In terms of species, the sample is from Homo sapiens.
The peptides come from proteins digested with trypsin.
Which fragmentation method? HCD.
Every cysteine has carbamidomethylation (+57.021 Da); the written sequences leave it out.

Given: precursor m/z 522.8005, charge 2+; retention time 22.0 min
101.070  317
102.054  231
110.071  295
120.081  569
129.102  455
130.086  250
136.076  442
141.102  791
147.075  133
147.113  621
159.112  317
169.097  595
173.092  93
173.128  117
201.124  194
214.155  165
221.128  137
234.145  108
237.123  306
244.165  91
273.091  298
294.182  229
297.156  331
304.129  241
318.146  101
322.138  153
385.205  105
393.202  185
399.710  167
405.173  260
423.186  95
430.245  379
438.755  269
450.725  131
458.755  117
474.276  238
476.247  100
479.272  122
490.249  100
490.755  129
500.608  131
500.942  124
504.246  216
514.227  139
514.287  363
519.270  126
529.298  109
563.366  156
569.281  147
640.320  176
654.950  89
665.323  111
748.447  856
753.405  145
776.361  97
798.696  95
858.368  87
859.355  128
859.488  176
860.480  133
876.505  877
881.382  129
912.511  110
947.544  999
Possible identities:
1) PAQGQFRIK, 99%
Modifications: none
Monoisotopic mass: 1043.5876 Da
Precursor mass error: -1.1 ppm
Species: Homo sapiens
Measured neutral mass: 1043.586 Da
Residues whose order the peaks leave open: G4-Q5, F6-R7
Explained peaks: 101.070 is immonium Q; 120.081 is immonium F; 129.102 is y1-H2O+; 130.086 is y1-NH3+; 141.102 is a2+; 147.113 is y1+; 169.097 is b2+; 297.156 is b3+; 393.202 is b7++; 430.245 is y7-NH3++; 438.755 is y7++; 474.276 is y8++; 514.287 is prec-NH3++; 563.366 is y4+; 748.447 is y6+; 859.488 is y7-NH3+; 876.505 is y7+; 947.544 is y8+